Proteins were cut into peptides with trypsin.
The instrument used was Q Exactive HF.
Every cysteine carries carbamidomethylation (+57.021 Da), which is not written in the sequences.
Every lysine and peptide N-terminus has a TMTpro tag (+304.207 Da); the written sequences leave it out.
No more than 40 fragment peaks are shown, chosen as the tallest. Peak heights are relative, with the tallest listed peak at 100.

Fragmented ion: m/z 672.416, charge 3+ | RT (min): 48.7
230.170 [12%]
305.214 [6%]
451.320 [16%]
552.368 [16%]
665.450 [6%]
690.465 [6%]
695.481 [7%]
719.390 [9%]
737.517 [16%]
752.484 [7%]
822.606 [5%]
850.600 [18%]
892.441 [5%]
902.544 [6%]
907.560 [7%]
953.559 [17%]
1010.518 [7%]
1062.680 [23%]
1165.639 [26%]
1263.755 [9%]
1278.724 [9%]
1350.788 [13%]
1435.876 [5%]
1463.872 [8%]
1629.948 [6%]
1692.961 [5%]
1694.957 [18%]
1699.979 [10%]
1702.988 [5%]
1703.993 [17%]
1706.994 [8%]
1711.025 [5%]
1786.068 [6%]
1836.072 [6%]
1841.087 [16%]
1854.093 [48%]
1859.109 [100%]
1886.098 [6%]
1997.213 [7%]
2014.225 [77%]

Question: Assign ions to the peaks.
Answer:
305.214 intact tag
451.320 y1
552.368 y2
665.450 y3
737.517 b1
752.484 y4
822.606 a2
850.600 b2
953.559 y6
1062.680 b4
1165.639 y8
1263.755 b6
1278.724 y9
1350.788 b7
1435.876 a8
1463.872 b8

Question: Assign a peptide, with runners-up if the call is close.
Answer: KLPDSNSLTK
Conf.: 0.99

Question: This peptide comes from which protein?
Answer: Ankyrin-3 (Ank3, O70511), residues 1838 to 1847.

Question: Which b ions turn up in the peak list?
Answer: b1, b2, b4, b6, b7 and b8.

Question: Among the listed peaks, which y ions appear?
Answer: y1, y2, y3, y4, y6, y8 and y9.

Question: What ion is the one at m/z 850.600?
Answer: m/z 850.600 corresponds to b2, i.e. the first 2 residues (KL), charge 1+.